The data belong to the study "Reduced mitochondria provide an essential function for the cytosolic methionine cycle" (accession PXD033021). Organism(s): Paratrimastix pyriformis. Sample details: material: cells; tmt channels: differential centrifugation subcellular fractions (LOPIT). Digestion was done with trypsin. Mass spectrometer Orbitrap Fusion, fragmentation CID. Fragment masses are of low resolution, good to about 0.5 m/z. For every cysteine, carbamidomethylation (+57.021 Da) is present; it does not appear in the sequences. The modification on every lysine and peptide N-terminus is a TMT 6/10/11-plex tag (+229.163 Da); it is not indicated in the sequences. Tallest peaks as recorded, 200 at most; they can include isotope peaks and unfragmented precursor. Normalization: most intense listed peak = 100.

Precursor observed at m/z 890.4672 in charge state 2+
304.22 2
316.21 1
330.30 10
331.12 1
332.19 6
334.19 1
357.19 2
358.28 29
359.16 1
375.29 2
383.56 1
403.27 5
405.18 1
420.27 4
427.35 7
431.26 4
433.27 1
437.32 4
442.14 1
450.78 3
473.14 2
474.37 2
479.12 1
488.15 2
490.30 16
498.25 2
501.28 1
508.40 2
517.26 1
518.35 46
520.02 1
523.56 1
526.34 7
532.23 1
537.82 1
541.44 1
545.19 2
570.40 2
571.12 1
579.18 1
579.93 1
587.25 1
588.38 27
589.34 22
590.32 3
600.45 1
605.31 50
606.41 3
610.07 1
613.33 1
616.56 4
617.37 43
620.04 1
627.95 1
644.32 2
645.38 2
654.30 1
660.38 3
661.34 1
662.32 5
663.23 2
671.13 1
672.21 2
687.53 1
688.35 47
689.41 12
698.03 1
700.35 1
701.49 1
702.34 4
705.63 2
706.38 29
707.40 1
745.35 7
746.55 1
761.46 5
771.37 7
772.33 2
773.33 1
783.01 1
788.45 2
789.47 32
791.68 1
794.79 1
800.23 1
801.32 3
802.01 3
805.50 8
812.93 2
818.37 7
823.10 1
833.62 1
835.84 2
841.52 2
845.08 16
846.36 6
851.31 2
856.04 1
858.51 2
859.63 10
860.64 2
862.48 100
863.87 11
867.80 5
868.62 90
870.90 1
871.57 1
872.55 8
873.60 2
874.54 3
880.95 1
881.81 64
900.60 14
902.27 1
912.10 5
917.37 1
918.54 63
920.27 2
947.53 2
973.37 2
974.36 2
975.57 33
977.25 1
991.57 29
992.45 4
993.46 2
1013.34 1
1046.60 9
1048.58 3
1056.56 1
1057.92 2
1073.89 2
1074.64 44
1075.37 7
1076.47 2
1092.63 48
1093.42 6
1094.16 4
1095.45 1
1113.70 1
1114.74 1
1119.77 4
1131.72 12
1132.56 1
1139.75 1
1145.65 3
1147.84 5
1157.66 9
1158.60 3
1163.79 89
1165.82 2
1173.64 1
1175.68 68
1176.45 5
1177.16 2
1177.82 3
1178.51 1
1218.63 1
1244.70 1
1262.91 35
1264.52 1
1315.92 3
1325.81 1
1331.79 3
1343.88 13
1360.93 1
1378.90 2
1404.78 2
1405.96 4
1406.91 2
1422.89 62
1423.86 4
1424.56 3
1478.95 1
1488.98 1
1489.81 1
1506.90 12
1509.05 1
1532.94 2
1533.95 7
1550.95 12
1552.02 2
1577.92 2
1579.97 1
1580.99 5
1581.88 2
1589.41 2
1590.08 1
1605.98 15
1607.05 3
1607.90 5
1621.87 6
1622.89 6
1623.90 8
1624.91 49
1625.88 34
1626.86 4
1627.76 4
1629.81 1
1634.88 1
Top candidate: QCVATEGVTPAYVR (confidence 99%)
Molecular formula: C74[13C]4H127N20[15N]O24S | Calculated monoisotopic mass: 1778.9188 Da | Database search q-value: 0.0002 | Taxon: Paratrimastix pyriformis | Residues the ladder does not order: P10-A11
Fragment matches: a1 = 330.30 | b1 = 358.28 | b1 M+1 = 359.16 | y7(2+) = 403.27 | y3-NH3 = 420.27 | y3 = 437.32 | a2 or y4-H2O = 490.30 | b2 = 518.35 | y5-NH3 = 588.38 | y5 = 605.31 | y5 M+1 = 606.41 | b3 = 617.37 | a4 = 660.38 | b4 = 688.35 | y6 = 706.38 | y6 M+1 = 707.40 | a5 = 761.46 | b5-H2O = 771.37 | b5-H2O M+1 = 772.33 | b5 = 789.47 | y7 = 805.50 | y8 = 862.48 | p-H2O(2+) = 881.81 | b6-H2O = 900.60 | b6 = 918.54 | b7 = 975.57 | y9 = 991.57 | y9 M+1 = 992.45 | a8 = 1046.60 | b8 = 1074.64 | y10 = 1092.63 | y11-H2O = 1145.65 | b9-H2O = 1157.66 | y11 = 1163.79 | b9 = 1175.68 | y12 = 1262.91 | b11 = 1343.88 | y13-H2O = 1404.78 | y13 = 1422.89 | y13 M+1 = 1423.86 | b12 = 1506.90 | b13 = 1605.98 | b13 M+1 = 1607.05